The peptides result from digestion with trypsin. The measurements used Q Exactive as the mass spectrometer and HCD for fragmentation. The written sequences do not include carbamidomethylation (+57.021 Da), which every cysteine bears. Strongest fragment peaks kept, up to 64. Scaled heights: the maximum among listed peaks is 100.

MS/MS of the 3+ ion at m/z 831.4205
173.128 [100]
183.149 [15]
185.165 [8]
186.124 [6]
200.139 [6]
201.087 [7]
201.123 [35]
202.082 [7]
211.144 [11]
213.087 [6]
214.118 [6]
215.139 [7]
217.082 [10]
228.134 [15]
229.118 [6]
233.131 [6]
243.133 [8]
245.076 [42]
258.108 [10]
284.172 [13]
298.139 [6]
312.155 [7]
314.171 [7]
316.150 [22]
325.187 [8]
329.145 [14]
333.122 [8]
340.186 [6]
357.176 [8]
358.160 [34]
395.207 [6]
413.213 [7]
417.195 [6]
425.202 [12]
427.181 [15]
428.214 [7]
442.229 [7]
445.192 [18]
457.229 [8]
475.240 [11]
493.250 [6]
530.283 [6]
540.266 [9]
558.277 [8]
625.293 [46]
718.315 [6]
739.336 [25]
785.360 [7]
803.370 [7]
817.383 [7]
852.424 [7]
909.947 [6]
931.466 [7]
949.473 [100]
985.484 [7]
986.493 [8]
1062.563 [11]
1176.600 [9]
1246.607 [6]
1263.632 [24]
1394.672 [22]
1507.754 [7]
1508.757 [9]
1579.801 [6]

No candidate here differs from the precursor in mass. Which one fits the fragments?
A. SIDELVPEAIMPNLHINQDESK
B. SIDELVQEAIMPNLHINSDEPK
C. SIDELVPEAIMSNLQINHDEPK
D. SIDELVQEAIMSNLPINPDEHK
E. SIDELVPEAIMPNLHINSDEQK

SIDELVQEAIMSNLPINPDEHK, option D. Matched b and y ion counts: 5 for A, 8 for B, 7 for C, 17 for D and 5 for E.

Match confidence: 0.99
Ions assigned: y2 (284.172); y3 (413.213); y5 (625.293); y6 (739.336); y7 (852.424); y8 (949.473); y8^2 (475.240); y9 (1062.563); y10 (1176.600); y11 (1263.632); y12 (1394.672); y13 (1507.754); b2 (201.123); b3 (316.150); b4 (445.192); b5 (558.277); b9 (985.484); y3-H2O (395.207); y8-H2O (931.466); y11-NH3 (1246.607); b3-H2O (298.139); b4-H2O (427.181); b5-H2O (540.266); a2 (173.128); a4 (417.195); a5 (530.283); internal-LP-CO (183.149); internal-VQ-CO (200.139); internal-EA (201.087); internal-SN (202.082); internal-LP (211.144); internal-PD (213.087); internal-EL-CO (215.139); internal-DE-CO (217.082); internal-VQ (228.134); internal-ID (229.118); internal-EL (243.133); internal-DE (245.076); internal-QE (258.108); internal-EAI (314.171); internal-NLP (325.187); internal-QEA (329.145); internal-MSN (333.122); internal-VQE (357.176); internal-IDE (358.160); internal-VQEA (428.214); internal-QEAI (442.229); internal-DELV (457.229); b9+i (986.493); y13+i (1508.757)